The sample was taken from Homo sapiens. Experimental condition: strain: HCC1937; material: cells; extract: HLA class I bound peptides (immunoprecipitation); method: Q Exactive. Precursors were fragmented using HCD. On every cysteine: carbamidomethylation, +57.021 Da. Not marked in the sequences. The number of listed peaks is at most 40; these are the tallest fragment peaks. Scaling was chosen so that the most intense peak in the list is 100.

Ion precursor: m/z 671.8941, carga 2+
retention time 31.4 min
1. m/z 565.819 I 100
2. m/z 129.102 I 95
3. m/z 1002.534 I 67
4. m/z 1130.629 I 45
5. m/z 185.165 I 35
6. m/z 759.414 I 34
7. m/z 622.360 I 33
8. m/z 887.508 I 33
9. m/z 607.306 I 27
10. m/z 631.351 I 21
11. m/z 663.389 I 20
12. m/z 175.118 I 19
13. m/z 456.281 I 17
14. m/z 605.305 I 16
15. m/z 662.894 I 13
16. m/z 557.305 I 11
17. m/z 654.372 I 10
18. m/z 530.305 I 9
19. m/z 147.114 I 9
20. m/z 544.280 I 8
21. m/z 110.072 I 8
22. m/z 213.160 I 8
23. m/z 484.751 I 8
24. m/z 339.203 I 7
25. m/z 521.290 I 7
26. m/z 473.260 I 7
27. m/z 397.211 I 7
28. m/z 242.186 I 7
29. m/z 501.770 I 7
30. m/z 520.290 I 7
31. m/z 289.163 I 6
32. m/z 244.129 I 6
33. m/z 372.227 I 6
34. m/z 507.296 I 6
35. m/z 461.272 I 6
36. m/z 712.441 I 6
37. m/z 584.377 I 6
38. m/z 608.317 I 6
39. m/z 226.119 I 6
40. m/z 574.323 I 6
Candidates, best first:
  VIKDKQTQLNR (confidence 0.99)
PTMs: none | Calculated mass: 1341.7728 Da | Share of listed intensity explained: 65% | Bond coverage: 9 of 10 | From protein: RNA-binding protein 10 (RBM10, P98175) | Protein's organism: Homo sapiens | Neutral mass: 1341.774 Da | Order not shown by the fragments: Q8-L9
Peak identities: 565.819 = y9²⁺ | 1002.534 = y8 | 1130.629 = y9 | 185.165 = a2 | 759.414 = y6 | 622.360 = y10²⁺ | 887.508 = y7 | 631.351 = y5 | 175.118 = y1 | 456.281 = b4 | 662.894 = precursor-H2O²⁺ | 557.305 = y9-NH3²⁺ | 530.305 = y4 | 213.160 = b2 | 242.186 = int. IK | 501.770 = y8²⁺ | 289.163 = y2 | 244.129 = int. KD | 372.227 = int. KDK | 712.441 = b6 | 584.377 = b5